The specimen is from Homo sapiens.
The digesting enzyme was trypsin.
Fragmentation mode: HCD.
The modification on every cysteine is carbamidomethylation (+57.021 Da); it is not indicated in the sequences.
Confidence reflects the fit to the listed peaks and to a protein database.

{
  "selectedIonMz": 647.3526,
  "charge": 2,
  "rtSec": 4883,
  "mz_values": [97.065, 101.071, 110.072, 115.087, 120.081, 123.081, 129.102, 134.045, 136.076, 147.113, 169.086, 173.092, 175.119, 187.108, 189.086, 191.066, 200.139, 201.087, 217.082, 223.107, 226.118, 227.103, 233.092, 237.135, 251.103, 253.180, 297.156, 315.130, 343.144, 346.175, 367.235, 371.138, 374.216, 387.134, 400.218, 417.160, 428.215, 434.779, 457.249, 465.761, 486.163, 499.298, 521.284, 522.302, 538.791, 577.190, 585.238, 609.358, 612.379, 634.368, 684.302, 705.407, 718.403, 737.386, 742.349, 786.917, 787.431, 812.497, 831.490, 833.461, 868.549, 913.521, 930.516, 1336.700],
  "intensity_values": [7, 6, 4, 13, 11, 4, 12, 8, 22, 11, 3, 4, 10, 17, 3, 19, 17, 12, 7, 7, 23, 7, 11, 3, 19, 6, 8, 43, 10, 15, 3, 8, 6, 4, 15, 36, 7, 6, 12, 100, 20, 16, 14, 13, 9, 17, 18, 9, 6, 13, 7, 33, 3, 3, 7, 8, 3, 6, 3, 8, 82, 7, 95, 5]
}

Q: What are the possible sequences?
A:
- YSIPQAIFAQR [near certain, 99%]

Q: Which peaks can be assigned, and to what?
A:
101.071  immonium Q
120.081  immonium F
136.076  immonium Y
175.119  y1
223.107  a2
226.118  int. PQ
233.092  b2-H2O
251.103  b2
297.156  int. PQA
346.175  b3-H2O
374.216  y3
457.249  y8-NH3^2
465.761  y8^2
521.284  y4
522.302  y9^2
634.368  y5
705.407  y6
833.461  y7
930.516  y8

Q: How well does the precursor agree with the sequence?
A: We calculate m/z 647.3511, so the error is +2.3 ppm.

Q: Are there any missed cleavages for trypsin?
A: Missed cleavages: none.

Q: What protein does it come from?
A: One cut domain family member 2 (ONECUT2, O95948), residues 349 to 359; the same sequence is also encoded elsewhere (other genes: 2).

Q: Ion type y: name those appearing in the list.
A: y1, y3, y4, y5, y6, y7, y8 and y9.